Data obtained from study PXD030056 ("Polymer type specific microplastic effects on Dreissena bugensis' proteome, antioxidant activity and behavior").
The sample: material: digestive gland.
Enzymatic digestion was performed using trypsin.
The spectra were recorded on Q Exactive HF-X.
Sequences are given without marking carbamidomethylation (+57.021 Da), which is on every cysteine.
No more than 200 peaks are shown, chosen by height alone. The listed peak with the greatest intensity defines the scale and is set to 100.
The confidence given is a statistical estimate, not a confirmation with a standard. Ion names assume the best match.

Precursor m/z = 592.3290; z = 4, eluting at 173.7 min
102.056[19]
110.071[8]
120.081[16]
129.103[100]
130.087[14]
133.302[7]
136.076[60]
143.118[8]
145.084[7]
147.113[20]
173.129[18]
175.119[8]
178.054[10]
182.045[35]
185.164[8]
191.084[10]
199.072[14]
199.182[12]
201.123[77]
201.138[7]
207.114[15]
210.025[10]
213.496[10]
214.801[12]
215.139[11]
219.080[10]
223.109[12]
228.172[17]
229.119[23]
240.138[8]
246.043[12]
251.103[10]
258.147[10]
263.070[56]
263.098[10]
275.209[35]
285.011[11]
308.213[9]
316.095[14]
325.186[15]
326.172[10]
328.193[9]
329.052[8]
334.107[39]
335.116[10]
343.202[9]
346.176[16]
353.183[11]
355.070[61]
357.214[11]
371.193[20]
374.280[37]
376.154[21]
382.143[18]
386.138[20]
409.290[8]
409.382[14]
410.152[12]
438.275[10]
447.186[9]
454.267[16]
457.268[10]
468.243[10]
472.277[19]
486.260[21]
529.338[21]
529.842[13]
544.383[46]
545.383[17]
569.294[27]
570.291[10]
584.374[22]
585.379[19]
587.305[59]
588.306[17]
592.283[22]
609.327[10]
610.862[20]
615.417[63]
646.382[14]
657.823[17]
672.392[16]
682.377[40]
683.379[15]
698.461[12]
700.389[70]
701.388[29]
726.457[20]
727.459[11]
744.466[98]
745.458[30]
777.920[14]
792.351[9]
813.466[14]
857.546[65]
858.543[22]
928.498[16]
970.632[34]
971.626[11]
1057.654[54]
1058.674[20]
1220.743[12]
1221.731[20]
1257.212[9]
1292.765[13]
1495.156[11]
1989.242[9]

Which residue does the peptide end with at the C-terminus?
It is lysine (K).

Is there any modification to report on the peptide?
Yes - oxidation on M9.

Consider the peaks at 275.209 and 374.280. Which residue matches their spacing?
The difference is 99.071, which corresponds to valine (V), residue mass 99.068.

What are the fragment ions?
y1-H2O+ = 129.103, y7+ = 744.466, a2+ = 201.123, b6+ = 700.389, y8+ = 857.546, y6+ = 615.417, imm. Y = 136.076, b5+ = 587.305, internal DM[Oxidation] = 263.070, y10+ = 1057.654, y5+ = 544.383, b6-H2O+ = 682.377, internal DM[Oxidation]A = 334.107, y3+ = 374.280, y2+ = 275.209, y9+ = 970.632, b6+ M+1 = 701.388, b5-H2O+ = 569.294, b2+ = 229.119, y8+ M+1 = 858.543, internal LDM[Oxidation] = 376.154, b4+ = 486.260, y10++ = 529.338, y1+ = 147.113, y7-H2O+ = 726.457, internal IEAG = 371.193, y11++ = 610.862, internal LKET = 472.277, imm. E = 102.056, internal M[Oxidation]AY = 382.143, b5+ M+1 = 588.306, internal VK = 228.172, y5+ M+1 = 545.383, a6+ = 672.392, b8+ = 928.498, b6-H2O+ M+1 = 683.379, b7+ = 813.466, y1-NH3+ = 130.087, y12++ = 646.382, y10++ M+1 = 529.842, internal YS-CO = 223.109, y11+ = 1220.743, b3+ = 357.214, internal TI = 215.139, y7-H2O+ M+1 = 727.459, internal YS = 251.103, internal M[Oxidation]A = 219.080, b4-H2O+ = 468.243, internal ETIL = 457.268, internal M[Oxidation]A-CO = 191.084, internal KE = 258.147, y6++ = 308.213

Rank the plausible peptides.
DLKETILDM[Oxidation]AYSLIEAGIVKK (prob. 99%)

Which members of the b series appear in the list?
b2, b3, b4, b5, b6, b7 and b8.